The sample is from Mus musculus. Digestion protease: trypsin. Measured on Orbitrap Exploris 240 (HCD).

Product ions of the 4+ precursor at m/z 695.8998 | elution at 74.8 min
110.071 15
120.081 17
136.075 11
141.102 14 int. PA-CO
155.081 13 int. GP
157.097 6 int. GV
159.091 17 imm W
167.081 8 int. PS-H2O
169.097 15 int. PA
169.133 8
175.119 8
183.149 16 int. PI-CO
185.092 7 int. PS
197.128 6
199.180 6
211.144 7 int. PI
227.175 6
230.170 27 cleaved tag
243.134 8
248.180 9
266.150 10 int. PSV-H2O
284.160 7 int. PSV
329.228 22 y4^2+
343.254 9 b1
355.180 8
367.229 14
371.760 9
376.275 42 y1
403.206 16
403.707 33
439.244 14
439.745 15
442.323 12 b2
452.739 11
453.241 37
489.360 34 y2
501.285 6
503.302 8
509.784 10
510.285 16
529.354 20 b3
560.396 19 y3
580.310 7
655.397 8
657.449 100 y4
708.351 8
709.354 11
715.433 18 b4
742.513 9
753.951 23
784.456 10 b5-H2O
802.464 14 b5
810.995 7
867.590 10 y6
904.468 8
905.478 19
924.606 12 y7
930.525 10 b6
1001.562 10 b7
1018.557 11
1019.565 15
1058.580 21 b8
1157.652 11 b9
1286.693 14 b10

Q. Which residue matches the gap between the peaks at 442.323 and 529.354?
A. The spacing of 87.031 matches serine (S), whose residue mass is 87.032.

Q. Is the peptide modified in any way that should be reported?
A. Yes, list a TMT 6/10/11-plex tag on the N-terminus and a TMT 6/10/11-plex tag on K23.

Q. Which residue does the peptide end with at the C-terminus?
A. Lysine, K.

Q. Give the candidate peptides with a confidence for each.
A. (tmt)-IVSWSQAGVEPSVMGVGPIPAIK(tmt)
Probability: 99%

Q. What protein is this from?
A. Acetyl-CoA acetyltransferase, cytosolic (Acat2, Q8CAY6), residues 280 to 302; it is shared, with other genes numbering 1.

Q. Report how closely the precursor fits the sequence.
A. From the calculated m/z, 695.9001, an error of -0.4 ppm follows.

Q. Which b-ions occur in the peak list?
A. b1, b2, b3, b4, b5, b6, b7, b8, b9 and b10.